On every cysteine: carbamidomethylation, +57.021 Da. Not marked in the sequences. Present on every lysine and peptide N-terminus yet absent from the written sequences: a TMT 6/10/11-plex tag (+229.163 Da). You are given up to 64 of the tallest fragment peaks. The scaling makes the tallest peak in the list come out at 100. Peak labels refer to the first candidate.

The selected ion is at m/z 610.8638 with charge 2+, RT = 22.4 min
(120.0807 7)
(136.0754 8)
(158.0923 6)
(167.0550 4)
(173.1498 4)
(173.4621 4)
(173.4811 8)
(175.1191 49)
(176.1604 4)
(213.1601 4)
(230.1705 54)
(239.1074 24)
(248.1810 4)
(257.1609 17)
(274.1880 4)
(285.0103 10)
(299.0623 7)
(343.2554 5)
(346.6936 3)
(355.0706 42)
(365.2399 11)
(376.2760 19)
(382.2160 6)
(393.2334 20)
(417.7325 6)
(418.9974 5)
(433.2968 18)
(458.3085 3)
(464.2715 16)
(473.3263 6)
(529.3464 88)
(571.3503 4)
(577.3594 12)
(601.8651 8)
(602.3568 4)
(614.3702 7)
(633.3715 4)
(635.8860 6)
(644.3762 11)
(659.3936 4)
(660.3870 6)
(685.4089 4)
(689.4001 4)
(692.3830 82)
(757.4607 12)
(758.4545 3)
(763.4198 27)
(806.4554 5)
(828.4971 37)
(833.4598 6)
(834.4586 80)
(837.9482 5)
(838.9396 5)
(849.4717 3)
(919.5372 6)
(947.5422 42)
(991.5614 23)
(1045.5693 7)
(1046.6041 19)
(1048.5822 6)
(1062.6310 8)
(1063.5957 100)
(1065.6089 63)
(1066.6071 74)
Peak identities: 175.12 = y1 | 274.19 = y2 | 458.31 = y4 | 529.35 = y5 | 644.38 = y6 | 757.46 = y7 | 828.50 = y8 | 393.23 = b1 | 464.27 = b2 | 577.36 = b3 | 692.38 = b4 | 763.42 = b5 | 834.46 = b6 | 947.54 = b7 | 1046.60 = b8 | 158.09 = y1-NH3 | 257.16 = y2-NH3 | 365.24 = a1 | 601.87 = p-H2O++ | 602.36 = p-NH3++ | 213.16 = int. IV | 136.08 = imm. Y | 230.17 = cleaved tag
Candidate peptides:
1. YAIDAAIVR | 0.99
Chemical formula: C53[13C]4H94N13[15N]O15
Theoretical neutral mass: 1219.7128 Da
Error: +0.2 ppm
Explained intensity: 53%

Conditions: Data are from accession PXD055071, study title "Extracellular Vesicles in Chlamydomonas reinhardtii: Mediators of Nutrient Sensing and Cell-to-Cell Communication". The analysed material came from Chlamydomonas reinhardtii. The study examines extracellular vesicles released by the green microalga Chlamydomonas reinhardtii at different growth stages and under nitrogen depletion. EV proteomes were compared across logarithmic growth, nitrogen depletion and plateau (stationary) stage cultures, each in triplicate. Digestion was done with trypsin. Fragmentation by HCD; spectra measured on Orbitrap Fusion.